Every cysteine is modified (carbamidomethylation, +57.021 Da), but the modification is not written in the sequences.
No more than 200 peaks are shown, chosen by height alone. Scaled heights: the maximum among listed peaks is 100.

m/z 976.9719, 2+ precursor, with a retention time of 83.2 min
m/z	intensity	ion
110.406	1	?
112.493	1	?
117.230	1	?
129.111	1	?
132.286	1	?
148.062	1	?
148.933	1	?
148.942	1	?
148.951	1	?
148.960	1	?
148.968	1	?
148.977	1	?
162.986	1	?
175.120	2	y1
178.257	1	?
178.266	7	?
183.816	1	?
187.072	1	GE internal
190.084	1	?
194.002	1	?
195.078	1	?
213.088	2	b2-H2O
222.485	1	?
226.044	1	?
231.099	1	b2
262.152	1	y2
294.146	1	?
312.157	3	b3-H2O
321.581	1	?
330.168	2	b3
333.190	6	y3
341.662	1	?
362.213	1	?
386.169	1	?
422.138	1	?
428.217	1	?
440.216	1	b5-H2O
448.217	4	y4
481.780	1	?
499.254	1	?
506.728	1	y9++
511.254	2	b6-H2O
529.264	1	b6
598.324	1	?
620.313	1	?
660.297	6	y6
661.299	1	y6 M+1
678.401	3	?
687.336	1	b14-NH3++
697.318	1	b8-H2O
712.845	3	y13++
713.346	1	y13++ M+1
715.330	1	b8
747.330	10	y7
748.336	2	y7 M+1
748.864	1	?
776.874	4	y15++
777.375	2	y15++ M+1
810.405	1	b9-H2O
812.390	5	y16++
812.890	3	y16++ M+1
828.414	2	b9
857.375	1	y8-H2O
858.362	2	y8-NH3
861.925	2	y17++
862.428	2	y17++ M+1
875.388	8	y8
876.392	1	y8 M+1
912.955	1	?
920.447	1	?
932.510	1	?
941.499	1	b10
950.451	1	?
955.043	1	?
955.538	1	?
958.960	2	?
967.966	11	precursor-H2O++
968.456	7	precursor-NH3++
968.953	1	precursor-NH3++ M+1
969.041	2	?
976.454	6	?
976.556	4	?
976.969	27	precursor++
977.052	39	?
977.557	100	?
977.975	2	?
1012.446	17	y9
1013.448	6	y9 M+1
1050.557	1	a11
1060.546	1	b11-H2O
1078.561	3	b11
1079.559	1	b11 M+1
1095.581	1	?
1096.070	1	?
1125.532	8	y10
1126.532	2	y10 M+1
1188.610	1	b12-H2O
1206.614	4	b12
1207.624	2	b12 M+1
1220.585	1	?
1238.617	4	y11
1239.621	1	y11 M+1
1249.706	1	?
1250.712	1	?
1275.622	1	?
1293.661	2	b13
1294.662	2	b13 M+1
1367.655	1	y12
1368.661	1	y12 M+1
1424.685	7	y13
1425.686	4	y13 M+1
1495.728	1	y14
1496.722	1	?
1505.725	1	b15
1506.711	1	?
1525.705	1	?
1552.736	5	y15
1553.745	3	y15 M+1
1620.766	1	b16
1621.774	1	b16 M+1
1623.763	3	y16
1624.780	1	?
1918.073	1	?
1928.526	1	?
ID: ETVAGAGELLHQSPDDASR [almost certain]
Mods: none
Theoretical neutral mass: 1951.9235 Da
Matched intensity: 53%
Backbone bonds with an ion: 16 of 18
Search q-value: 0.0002
Precursor neutral mass: 1951.929 Da

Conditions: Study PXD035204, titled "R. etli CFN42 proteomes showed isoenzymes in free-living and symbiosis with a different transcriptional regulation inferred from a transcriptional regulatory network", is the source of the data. Sample origin: Rhizobium etli CFN 42. Sample conditions: strain: CFN42; material: bacteroids from root nodules; setting: symbiosis with Phaseolus vulgaris; time: 18 days post-inoculation. The peptides result from digestion with trypsin. Data were collected with HCD fragmentation on LTQ.